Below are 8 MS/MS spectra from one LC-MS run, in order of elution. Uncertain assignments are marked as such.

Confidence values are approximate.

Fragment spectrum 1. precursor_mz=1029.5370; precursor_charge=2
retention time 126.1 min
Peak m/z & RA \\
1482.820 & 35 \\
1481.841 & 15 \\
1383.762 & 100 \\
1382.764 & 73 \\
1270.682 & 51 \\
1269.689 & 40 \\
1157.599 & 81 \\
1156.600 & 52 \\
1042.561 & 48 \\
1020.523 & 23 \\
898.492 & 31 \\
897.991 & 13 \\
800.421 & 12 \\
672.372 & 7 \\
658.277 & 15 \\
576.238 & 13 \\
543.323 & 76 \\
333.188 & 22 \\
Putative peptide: FDGNAAVLLN(+0.98)NKQEPIGTR [0.55]; else FDGNAAVLLNNKQEPIGTR isolated at M+1 [0.40]
Either deamidation, or the instrument picked a heavier isotope.
Fragment annotation, assuming the first: 333.188 = y3+ | 543.323 = y5+ | 576.238 = b6+ | 658.277 = b7-NH3+ | 672.372 = y6+ | 800.421 = y7+ | 898.492 = y17++ | 1020.523 = p-H2O++ | 1042.561 = y9+ | 1157.599 = y10+ | 1270.682 = y11+ | 1383.762 = y12+ | 1482.820 = y13+

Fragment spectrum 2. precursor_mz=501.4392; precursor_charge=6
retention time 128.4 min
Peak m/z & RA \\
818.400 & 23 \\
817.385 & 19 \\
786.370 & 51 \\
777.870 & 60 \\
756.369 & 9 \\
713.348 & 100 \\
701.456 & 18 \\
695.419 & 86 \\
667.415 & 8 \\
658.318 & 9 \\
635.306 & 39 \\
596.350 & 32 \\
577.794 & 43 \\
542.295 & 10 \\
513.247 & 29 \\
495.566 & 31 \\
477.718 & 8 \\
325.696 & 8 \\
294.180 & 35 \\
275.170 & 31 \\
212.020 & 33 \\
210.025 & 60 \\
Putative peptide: VASGNLVTARPIGVLEGVDYHHTGEVRR isolated at M+1 [0.60]
Fragment annotation: 542.295 = b6+ | 577.794 = y9++ | 635.306 = y10++ | 713.348 = y12++ | 777.870 = y13++

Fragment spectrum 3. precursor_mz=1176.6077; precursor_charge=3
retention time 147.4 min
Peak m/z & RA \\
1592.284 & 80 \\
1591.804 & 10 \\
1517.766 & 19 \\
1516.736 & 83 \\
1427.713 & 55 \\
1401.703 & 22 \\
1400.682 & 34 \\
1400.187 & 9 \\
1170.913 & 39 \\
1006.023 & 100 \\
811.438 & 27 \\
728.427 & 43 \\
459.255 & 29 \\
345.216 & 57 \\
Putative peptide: GKLFVEHGQEIYN(+0.98)GQIIGLNSRDNDLGVNPTK isolated at M+1 [0.55]
Fragment annotation: 345.216 = y3+ | 459.255 = y4+ | 728.427 = y7+ | 811.438 = b7+ | 1006.023 = y19++ | 1400.187 = b25++ | 1400.682 = b25++ isotope | 1401.703 = b12+ | 1516.736 = b13+ | 1591.804 = b29++

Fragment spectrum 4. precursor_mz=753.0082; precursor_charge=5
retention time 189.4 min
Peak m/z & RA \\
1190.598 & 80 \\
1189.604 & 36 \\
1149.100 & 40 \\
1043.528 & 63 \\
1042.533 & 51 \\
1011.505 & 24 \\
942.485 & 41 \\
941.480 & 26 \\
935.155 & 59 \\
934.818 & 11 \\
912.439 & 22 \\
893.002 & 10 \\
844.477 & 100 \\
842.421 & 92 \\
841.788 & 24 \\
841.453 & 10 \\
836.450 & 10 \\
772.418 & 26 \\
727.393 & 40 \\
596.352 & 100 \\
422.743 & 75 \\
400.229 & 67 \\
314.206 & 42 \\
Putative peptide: AIKYDTYGVLLPKPEVAEEVTEREALPTSELIGK isolated at M+2 [0.30]; else AIKYDTYGVLLPKPEVAEEVTEREAIPTSELIGK isolated at M+2 [0.30]
Mass alone cannot separate the I and L versions.
Fragment annotation, assuming the first: 422.743 = y8++ | 772.418 = y14++ | 836.450 = b15-NH3++ | 841.453 = y23+++ | 841.788 = y23+++ isotope | 844.477 = y8+ | 912.439 = b8+ | 934.818 = b25+++ | 935.155 = b25+++ isotope | 942.485 = y17-NH3++ | 1011.505 = b9+ | 1149.100 = y21++

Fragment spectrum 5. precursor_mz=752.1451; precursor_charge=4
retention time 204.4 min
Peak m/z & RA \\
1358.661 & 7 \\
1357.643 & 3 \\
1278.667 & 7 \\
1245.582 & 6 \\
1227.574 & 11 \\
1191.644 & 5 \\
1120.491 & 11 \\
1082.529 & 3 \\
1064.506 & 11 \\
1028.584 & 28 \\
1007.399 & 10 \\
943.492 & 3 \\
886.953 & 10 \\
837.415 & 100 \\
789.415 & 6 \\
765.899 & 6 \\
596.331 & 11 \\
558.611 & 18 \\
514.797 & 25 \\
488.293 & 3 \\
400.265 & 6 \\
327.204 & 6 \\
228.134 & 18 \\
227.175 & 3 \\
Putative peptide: EGGVTAHPYGLYLVQVEYPEAFALPKR isolated at M+1 [0.60]
Fragment annotation: 327.204 = VQV internal | 400.265 = y3+ | 514.797 = y9++ | 596.331 = y10++ | 765.899 = y13-NH3++ | 1028.584 = y9+ | 1064.506 = b11-H2O+ | 1082.529 = b11+ | 1191.644 = y10+ | 1227.574 = b12-H2O+ | 1245.582 = b12+ | 1358.661 = b13+

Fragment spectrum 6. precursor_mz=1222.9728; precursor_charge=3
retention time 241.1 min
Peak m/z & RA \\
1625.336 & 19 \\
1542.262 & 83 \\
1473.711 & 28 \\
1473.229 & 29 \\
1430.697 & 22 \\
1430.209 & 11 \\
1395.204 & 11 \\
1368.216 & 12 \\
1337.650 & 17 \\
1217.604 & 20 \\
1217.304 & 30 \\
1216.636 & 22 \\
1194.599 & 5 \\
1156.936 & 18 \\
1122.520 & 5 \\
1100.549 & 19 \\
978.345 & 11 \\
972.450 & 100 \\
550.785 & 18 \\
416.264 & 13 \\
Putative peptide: VVIVTAHSAIDTAVDAIQAGAADYLVKPC(+57.02)SPDQLR isolated at M+2 [0.55]
Fragment annotation: 416.264 = y3+ | 550.785 = y9++ | 972.450 = y8+ | 1100.549 = y9+ | 1216.636 = p-NH3+++ | 1337.650 = y25++ | 1473.229 = y28++ | 1625.336 = b32++

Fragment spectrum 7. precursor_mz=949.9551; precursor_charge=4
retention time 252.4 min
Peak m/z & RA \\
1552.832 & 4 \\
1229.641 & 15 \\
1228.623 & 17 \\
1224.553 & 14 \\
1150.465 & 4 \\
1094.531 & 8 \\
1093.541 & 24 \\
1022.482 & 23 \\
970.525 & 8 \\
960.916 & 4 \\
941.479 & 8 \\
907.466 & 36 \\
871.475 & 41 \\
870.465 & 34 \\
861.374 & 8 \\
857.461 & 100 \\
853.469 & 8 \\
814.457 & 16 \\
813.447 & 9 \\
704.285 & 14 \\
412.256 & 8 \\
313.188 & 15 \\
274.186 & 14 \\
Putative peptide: EHGHPYDADGAWAASGVAQPGLLSALMADPFFAGSGPK isolated at M+1 [0.60]
Fragment annotation: 704.285 = b13++ | 861.374 = b17++ | 907.466 = y9+ | 960.916 = b19++ | 1022.482 = y10+ | 1093.541 = y11+ | 1150.465 = b11+ | 1224.553 = y12+

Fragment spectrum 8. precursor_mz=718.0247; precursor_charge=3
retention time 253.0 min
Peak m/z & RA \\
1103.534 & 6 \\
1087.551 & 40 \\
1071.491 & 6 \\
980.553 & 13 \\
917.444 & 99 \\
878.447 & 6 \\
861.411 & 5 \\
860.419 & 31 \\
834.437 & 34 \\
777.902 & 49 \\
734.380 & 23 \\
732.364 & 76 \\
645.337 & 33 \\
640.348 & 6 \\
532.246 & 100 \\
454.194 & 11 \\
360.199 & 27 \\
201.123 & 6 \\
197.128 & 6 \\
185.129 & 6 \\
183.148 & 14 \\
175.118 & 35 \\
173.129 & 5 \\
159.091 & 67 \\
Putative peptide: QLGDGLFFWGIGQSLGDNAR isolated at M+1 [0.90]
Formula: C97H143N27O29
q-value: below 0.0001
Fragment annotation: 159.091 = imm W | 173.129 = SL-CO internal | 175.118 = y1+ | 201.123 = SL internal | 360.199 = y3+ | 454.194 = b5-NH3+ | 532.246 = y5+ | 645.337 = y6+ | 732.364 = y7+ | 860.419 = y8+ | 861.411 = b8-NH3+ | 878.447 = b8+ | 917.444 = y9+ | 1087.551 = y11+ | 1103.534 = b10-H2O+

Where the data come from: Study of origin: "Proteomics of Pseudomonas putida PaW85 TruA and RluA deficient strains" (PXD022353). The sample was sourced from Pseudomonas putida KT2440. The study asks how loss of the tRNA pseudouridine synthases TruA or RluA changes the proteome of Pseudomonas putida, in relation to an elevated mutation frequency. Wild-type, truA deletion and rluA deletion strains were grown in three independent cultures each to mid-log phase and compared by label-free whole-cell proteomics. Experimental condition: strain: PaW85 (KT2440 isogenic); material: whole cells; genotype: wild type; medium: M9 glucose + casamino acids; time: mid-log phase. Proteolysis was carried out with trypsin. MS/MS acquired on LTQ Orbitrap XL.